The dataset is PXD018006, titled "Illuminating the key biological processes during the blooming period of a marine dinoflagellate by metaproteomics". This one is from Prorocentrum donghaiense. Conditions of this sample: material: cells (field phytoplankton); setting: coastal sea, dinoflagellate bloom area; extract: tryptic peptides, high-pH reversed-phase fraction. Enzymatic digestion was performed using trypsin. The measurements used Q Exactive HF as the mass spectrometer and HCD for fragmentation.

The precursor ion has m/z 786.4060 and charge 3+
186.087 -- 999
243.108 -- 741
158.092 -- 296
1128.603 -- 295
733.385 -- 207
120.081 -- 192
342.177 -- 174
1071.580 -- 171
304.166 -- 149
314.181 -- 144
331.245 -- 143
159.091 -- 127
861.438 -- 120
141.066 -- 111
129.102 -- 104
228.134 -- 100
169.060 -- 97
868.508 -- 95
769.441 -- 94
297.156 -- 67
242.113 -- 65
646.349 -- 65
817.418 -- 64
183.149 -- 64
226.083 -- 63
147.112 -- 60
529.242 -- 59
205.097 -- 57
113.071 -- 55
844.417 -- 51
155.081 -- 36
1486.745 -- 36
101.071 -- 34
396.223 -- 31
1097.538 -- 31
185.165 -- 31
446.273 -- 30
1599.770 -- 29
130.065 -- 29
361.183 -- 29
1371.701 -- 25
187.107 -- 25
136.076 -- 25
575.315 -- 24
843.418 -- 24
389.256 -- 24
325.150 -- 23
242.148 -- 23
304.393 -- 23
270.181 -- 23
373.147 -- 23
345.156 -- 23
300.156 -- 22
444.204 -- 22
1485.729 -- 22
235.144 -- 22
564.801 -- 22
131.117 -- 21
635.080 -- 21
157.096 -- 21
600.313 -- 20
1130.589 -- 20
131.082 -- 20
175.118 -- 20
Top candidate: NAGVFGVLNGGGWGPIRSAEDRK (confidence 90%)
Elemental formula: C103H161N33O31
Precursor mass error: -3.2 ppm
Intensity explained: 71%
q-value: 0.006
Precursor neutral mass: 2356.196 Da
Residues the ladder does not order: N1-A2, F5-L8, G12-W13, P15-I16, R17-R22
Labelled peaks: 186.087 = b2 | 243.108 = b3 | 158.092 = a2 | 1128.603 = y10 | 120.081 = imm. F | 342.177 = b4 | 1071.580 = y9 | 314.181 = a4 | 159.091 = imm. W | 861.438 = y7 | 129.102 = y1-H2O | 228.134 = int(LN) | 169.060 = b2-NH3 | 226.083 = b3-NH3 | 147.112 = y1 | 529.242 = b6-NH3 | 205.097 = int(FG) | 844.417 = y7-NH3 | 155.081 = int(GP) | 1486.745 = y14 M+1 | 1097.538 = b22-NH3++ | 1599.770 = y15 | 361.183 = int(GVFG) | 1371.701 = y12 | 325.150 = b4-NH3 | 270.181 = int(GVL) | 1485.729 = y14 | 564.801 = y10++ | 157.096 = int(GV) | 600.313 = y5-H2O